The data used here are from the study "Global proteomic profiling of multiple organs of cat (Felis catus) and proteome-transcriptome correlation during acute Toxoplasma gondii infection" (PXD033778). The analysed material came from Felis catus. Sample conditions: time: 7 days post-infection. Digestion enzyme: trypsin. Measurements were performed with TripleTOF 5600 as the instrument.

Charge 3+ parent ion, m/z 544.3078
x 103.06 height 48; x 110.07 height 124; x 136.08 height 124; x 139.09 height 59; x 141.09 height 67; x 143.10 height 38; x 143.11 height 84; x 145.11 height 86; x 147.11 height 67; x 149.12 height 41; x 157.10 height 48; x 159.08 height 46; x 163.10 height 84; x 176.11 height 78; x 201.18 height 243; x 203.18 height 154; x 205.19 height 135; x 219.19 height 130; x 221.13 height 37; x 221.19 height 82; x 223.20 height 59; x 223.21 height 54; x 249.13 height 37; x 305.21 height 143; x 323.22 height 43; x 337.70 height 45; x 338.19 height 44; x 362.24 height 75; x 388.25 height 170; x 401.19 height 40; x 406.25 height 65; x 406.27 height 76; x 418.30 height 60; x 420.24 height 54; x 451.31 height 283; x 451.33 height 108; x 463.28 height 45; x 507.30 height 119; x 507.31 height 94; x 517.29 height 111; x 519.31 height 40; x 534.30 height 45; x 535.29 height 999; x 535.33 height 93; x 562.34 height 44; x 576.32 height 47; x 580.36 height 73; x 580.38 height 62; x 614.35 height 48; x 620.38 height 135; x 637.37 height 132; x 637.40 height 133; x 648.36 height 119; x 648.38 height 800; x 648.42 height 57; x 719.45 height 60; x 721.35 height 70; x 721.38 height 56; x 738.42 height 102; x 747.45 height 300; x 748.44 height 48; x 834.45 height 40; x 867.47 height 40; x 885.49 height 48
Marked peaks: -
Possible peptides: no peptide assigned
Measured neutral mass: 1629.902 Da